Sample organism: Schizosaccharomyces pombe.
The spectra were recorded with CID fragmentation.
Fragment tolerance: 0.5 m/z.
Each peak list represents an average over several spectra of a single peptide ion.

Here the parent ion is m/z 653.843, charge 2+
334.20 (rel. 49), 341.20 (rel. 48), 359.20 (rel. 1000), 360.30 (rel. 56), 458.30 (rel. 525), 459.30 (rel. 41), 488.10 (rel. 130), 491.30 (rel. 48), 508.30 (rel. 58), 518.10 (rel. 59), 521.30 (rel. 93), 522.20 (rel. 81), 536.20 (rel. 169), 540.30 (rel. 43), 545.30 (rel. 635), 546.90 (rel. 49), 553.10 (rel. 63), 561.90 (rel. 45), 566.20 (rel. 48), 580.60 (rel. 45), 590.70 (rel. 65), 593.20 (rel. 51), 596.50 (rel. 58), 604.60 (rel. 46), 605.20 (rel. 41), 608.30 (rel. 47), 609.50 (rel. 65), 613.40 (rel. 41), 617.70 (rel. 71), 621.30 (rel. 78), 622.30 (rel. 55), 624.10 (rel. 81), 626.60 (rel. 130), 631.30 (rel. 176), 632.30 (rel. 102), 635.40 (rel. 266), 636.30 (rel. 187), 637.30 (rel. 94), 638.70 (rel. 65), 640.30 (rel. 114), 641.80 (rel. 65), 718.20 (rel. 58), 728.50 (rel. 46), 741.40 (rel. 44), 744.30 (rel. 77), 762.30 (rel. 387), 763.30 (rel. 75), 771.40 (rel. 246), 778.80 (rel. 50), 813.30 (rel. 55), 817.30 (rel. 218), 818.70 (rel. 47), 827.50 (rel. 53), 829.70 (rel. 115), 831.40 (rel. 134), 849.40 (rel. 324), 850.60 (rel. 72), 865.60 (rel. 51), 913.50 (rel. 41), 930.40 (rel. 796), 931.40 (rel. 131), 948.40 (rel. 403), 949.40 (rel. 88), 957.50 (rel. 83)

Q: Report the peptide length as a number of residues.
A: Peptide length = 11 residues.

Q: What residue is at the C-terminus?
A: Arginine, written R.

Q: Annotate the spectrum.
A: [(359.20, "y3"), (458.30, "y4"), (545.30, "y5"), (771.40, "y7"), (957.50, "y8"), (536.20, "b4"), (762.30, "b6"), (849.40, "b7"), (948.40, "b8"), (341.20, "y3-H2O"), (640.30, "y6-H2O"), (518.10, "b4-H2O"), (631.30, "b5-H2O"), (744.30, "b6-H2O"), (831.40, "b7-H2O"), (930.40, "b8-H2O"), (508.30, "a4"), (621.30, "a5"), (360.30, "y3 13C"), (459.30, "y4 13C"), (763.30, "b6 13C"), (850.60, "b7 13C"), (931.40, "b8-H2O 13C"), (949.40, "b8 13C")]

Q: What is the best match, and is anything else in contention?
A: SDFWILSVPSR
Match probability: 0.99

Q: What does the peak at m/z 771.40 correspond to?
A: The ion y7 gives the peak at m/z 771.40; it corresponds to the last 7 residues (ILSVPSR), charge 1+.

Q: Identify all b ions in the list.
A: b4, b6, b7 and b8.

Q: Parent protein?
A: V-type proton ATPase subunit C (vma5, Q9HDW6), residues 4 to 14.